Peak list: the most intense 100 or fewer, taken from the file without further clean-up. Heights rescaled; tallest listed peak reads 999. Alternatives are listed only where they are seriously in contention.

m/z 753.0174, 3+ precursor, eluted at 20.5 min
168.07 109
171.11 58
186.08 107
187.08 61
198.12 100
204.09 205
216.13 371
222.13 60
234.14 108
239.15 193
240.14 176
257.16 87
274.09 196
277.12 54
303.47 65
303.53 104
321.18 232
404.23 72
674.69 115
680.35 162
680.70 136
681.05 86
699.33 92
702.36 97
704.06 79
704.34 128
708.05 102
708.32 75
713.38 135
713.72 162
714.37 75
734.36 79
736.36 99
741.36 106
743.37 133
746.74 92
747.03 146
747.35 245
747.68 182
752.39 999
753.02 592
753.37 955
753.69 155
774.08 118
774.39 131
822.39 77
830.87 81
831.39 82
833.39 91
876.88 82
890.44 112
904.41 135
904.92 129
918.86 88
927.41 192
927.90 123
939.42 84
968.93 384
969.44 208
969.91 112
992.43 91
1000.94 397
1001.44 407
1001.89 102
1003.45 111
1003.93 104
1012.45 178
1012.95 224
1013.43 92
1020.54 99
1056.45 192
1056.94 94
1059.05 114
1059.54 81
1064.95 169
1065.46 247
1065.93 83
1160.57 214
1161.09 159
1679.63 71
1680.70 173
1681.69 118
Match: KQFTSSTSYNRGDSTFESKS
P(correct): 90%
PTMs: none
Calculated mass: 2256.0295 Da
Explained intensity: 39%
Bond coverage: 9 of 19
Taxon: Homo sapiens
Precursor neutral mass: 2256.030 Da
Assigned peaks: 234.14 -> y2+ | 321.18 -> y3+ | 833.39 -> y15++ | 876.88 -> y16++ | 927.41 -> y17++ | 1000.94 -> y18++ | 1064.95 -> y19++ | 257.16 -> b2+ | 404.23 -> b3+ | 830.87 -> b15++ | 904.41 -> b16++ | 968.93 -> b17++ | 1012.45 -> b18++ | 216.13 -> y2-H2O+ | 939.42 -> y9-H2O+ | 992.43 -> y18-NH3++ | 1056.45 -> y19-NH3++ | 239.15 -> b2-H2O+ | 240.14 -> b2-NH3+ | 1003.45 -> b18-H2O++ | 1003.93 -> b18-NH3++ | 747.35 -> p-NH3+++ | 277.12 -> internal FE | 747.68 -> p-NH3+++ isotope | 904.92 -> b16++ isotope | 969.44 -> b17++ isotope | 1001.44 -> y18++ isotope | 1012.95 -> b18++ isotope | 1065.46 -> y19++ isotope

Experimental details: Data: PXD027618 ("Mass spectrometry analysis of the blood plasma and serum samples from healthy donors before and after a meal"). Sample: Homo sapiens. Sample details: material: blood serum; clinical group: healthy; extract: endogenous peptides (below 10 kDa ultrafiltrate, C18 desalted). Proteolytic digestion was not part of the sample preparation. The instrument used was Q Exactive HF.